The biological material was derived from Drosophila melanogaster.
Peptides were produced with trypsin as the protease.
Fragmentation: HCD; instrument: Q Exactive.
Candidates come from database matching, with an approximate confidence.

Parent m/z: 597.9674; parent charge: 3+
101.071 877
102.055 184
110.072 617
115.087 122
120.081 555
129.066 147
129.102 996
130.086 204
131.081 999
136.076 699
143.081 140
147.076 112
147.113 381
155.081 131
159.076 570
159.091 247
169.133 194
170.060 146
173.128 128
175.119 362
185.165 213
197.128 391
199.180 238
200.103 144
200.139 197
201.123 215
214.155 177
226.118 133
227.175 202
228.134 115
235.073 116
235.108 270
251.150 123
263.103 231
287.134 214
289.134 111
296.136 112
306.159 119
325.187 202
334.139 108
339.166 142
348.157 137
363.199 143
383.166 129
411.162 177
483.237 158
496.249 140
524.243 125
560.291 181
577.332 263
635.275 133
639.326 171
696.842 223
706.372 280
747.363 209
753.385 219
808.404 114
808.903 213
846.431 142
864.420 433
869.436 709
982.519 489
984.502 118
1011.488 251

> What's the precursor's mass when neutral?
That works out to 1790.880 Da: (m/z − 1.00728) × 3.

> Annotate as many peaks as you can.
175.12,y1
363.20,y3
577.33,y5
706.37,y6
869.44,y7
982.52,y8
560.29,y9²⁺
639.33,y11²⁺
696.84,y12²⁺
753.39,y13²⁺
159.08,b2
287.13,b3
808.40,y14-H2O²⁺
808.90,y14-NH3²⁺
131.08,a2
296.14,TGH internal
411.16,DTGH internal
101.07,immonium Q
102.06,immonium E
110.07,immonium H
136.08,immonium Y

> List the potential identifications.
{"SAQIDTGHLYETLSTR": "secure, 99%"}